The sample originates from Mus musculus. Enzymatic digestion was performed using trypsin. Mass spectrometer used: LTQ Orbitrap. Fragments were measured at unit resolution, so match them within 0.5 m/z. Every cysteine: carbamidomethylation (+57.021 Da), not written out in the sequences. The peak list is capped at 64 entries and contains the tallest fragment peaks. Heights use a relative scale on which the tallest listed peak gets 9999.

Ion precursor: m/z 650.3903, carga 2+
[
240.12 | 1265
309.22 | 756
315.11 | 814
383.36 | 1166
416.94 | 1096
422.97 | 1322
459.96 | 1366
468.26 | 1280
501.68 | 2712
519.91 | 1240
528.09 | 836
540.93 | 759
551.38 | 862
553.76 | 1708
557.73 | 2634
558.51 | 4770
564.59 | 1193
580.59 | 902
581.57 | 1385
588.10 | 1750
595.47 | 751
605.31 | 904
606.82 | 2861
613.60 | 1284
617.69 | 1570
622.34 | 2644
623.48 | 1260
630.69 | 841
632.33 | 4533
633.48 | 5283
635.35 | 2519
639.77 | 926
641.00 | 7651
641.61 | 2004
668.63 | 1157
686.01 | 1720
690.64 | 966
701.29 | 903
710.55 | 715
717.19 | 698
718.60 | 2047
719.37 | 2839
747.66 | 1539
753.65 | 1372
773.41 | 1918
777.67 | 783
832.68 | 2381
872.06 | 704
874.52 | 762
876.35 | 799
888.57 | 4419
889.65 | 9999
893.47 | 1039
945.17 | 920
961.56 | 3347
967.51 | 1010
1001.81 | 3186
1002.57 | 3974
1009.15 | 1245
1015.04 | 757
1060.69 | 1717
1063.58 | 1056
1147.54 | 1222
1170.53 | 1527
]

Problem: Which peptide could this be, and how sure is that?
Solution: LAILGIHNEVSK(+6) (0.99)

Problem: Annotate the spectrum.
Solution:
ion	m/z
y2	240.12
a4	383.36
y7^2 or b8^2	416.94
y4 or b5	468.26
y10^2	558.51
b6	581.57
precursor-H2O^2	641.00
b7	718.60
y6	719.37
b8 or y7	832.68
y8	889.65
b9	961.56
y9	1002.57
b10	1060.69